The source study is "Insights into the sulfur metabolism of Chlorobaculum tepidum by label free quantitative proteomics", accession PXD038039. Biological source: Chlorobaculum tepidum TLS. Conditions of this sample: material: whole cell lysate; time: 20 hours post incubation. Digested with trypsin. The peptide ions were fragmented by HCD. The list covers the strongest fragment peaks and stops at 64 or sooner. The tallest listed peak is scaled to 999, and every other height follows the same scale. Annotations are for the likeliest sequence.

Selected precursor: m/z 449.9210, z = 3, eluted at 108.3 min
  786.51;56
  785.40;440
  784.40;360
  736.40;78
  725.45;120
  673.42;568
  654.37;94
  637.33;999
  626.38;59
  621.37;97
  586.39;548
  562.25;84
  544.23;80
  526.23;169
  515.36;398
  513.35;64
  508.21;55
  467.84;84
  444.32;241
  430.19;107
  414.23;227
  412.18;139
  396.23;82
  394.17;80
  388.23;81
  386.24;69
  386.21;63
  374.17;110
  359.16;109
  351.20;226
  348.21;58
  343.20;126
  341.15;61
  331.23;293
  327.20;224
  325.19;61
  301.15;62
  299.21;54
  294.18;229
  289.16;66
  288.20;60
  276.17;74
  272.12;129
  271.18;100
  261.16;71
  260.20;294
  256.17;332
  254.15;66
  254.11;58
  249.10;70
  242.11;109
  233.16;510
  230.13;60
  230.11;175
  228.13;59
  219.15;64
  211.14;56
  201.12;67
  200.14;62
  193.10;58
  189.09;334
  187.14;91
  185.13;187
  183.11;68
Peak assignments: 260.20 [y2]; 331.23 [y3]; 444.32 [y4]; 515.36 [y5]; 586.39 [y6]; 673.42 [y7]; 786.51 [y8]; 189.09 [b2]; 562.25 [b6]; 272.12 [b3-H2O]; 359.16 [b4-H2O]; 430.19 [b5-H2O]; 544.23 [b6-H2O]; 230.11 [int(SAA)]; 256.17 [int(AAL)]; 327.20 [int(AALA)]; 343.20 [int(ISAA)]; 374.17 [int(TSAN)]
Peptide: STTSANISAALALK (prob. 0.99)
Modifications: none
Formula: C57H102N16O21
Precursor error: +0.5 ppm
Share of listed intensity explained: 41%
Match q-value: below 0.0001
Protein match: Light-independent protochlorophyllide reductase iron-sulfur ATP-binding protein (bchL, Q9F714)
Measured neutral mass: 1346.741 Da